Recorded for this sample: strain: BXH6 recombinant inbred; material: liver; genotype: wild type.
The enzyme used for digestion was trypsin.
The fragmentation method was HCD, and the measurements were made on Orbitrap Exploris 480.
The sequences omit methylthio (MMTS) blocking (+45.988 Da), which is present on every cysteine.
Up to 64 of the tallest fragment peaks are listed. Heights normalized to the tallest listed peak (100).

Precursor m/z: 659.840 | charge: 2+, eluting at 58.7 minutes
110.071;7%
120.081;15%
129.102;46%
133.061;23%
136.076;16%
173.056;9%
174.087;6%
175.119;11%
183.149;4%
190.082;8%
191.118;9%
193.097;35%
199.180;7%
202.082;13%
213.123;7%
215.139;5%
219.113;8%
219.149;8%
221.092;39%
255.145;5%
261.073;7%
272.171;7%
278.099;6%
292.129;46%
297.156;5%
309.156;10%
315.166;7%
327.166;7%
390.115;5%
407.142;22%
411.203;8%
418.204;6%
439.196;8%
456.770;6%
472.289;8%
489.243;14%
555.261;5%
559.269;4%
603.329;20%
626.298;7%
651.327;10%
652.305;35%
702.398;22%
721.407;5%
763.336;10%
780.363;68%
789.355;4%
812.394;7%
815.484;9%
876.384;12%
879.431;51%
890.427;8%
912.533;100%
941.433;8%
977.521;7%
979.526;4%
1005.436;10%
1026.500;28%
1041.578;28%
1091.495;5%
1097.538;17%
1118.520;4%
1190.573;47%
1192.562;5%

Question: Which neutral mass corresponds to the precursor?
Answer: Subtract 1.00728 from the m/z and multiply the result by 2: 1317.665 Da.

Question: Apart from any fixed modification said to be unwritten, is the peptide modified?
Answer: Negative.

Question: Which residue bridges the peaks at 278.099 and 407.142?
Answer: For a gap of 129.043, the match is glutamate (E), with residue mass 129.043.

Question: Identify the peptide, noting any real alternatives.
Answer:
1) KCEPIVMTVPR 99%

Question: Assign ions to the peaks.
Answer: 175.119 y_1, 255.145 y_2-NH3, 261.073 b_2-NH3, 272.171 y_2, 278.099 b_2, 390.115 b_3-NH3, 407.142 b_3, 456.770 y_8(2+), 472.289 y_4, 603.329 y_5, 651.327 precursor-NH3(2+), 702.398 y_6, 815.484 y_7, 912.533 y_8, 1041.578 y_9, 1190.573 y_10

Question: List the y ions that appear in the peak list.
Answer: y1, y2, y4, y5, y6, y7, y8, y9 and y10.